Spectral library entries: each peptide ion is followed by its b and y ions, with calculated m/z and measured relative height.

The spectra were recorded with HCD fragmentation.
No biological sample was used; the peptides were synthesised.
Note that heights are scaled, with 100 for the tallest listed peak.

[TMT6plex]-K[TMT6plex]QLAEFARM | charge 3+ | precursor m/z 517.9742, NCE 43
150.058	8% = y1
294.218	22% = b1^2+
306.159	4% = y2
358.247	34% = b2^2+
377.197	3% = y3
414.789	31% = b3^2+
450.308	31% = b4^2+
514.829	100% = b5^2+
524.265	22% = y4
587.428	7% = b1
588.363	25% = b6^2+
623.882	16% = b7^2+
653.308	7% = y5
715.487	3% = b2
724.345	16% = y6
837.429	7% = y7
899.608	3% = b4
965.487	12% = y8
1028.651	3% = b5

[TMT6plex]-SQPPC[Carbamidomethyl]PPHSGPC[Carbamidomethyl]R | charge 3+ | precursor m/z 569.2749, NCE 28
175.119	3% = y1
317.202	2% = b1
357.161	7% = y6^2+
405.687	4% = y7^2+
432.202	2% = y3
445.261	41% = b2
454.214	100% = y8^2+
489.224	7% = y4
542.314	2% = b3
565.784	17% = b8^2+
576.256	17% = y5
609.300	7% = b9^2+
631.282	12% = y11^2+
637.811	2% = b10^2+
713.315	10% = y6
766.353	3% = b12^2+
799.397	43% = b5
810.368	19% = y7
907.420	28% = y8
1067.451	2% = y9
1164.504	2% = y10
1261.557	1% = y11

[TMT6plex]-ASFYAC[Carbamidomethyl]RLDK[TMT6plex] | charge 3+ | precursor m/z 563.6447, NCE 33
301.207	21% = b1
302.697	5% = y3^2+
376.276	100% = y1
380.748	9% = y4^2+
388.239	13% = b2
460.763	5% = y5^2+
491.303	73% = y2
496.281	8% = y6^2+
535.308	40% = b3
543.274	58% = b7^2+
577.813	11% = y7^2+
599.816	9% = b8^2+
604.387	71% = y3
651.347	16% = y8^2+
657.329	99% = b9^2+
694.863	37% = y9^2+
698.371	44% = b4
769.408	45% = b5
929.439	7% = b6

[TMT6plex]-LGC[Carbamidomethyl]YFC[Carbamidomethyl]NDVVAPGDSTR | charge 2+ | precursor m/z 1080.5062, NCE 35
175.119	29% = y1
276.167	7% = y2
343.254	37% = b1
363.199	100% = y3
400.276	18% = b2
478.226	5% = y4
535.247	3% = y5
560.306	32% = b3
632.300	57% = y6
703.337	30% = y7
723.370	27% = b4
802.405	16% = y8
870.438	25% = b5
901.474	69% = y9
1030.469	10% = b6
1130.544	8% = y11
1144.512	9% = b7
1259.539	75% = b8
1290.574	13% = y12
1358.607	25% = b9
1437.643	13% = y13
1457.675	22% = b10
1528.713	15% = b11
1600.706	7% = y14
1760.737	4% = y15
1797.814	4% = b14
1817.758	14% = y16
1985.893	4% = b16